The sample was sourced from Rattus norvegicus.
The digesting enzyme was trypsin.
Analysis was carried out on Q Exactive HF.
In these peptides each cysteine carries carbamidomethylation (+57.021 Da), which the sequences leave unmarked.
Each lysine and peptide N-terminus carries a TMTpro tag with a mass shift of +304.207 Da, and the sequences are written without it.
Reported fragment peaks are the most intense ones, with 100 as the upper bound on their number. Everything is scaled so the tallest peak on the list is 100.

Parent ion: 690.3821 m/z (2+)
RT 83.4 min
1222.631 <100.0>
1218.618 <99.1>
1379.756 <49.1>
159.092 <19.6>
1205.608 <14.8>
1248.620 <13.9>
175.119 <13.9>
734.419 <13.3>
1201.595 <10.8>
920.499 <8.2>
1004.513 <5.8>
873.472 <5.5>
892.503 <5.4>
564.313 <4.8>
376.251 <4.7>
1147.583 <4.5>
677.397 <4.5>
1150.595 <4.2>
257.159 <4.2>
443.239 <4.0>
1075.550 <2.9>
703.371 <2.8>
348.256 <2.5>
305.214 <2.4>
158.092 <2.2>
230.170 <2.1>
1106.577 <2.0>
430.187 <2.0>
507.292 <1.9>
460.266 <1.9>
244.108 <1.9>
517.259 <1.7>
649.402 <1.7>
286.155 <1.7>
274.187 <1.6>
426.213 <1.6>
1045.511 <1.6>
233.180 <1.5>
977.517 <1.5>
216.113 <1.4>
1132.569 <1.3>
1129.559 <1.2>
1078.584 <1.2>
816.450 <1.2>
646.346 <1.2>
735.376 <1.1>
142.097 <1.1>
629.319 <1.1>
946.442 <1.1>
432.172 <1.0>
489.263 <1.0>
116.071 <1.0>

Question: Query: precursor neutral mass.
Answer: 1378.750 Da [(m/z − 1.00728) × 2].

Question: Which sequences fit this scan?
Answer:
- AMGIGWWVR - 0.99

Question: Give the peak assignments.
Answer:
175.119 → y1
274.187 → y2
460.266 → y3
646.346 → y4
703.371 → y5
816.450 → y6
873.472 → y7
1004.513 → y8
376.251 → b1
507.292 → b2
564.313 → b3
677.397 → b4
734.419 → b5
920.499 → b6
1106.577 → b7
158.092 → y1-17
257.159 → y2-17
443.239 → y3-17
629.319 → y4-17
348.256 → a1
649.402 → a4
892.503 → a6
1078.584 → a7
1379.756 → p
430.187 → internal GWW
159.092 → immonium W
305.214 → tag ion

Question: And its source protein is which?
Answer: Dmx-like 2 (Dmxl2, F1M3W5), residues 1633 to 1641.

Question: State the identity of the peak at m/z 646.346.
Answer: The ion y4 accounts for m/z 646.346: the last 4 residues (WWVR), charge 1+.

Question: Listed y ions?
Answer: y1, y2, y3, y4, y5, y6, y7 and y8.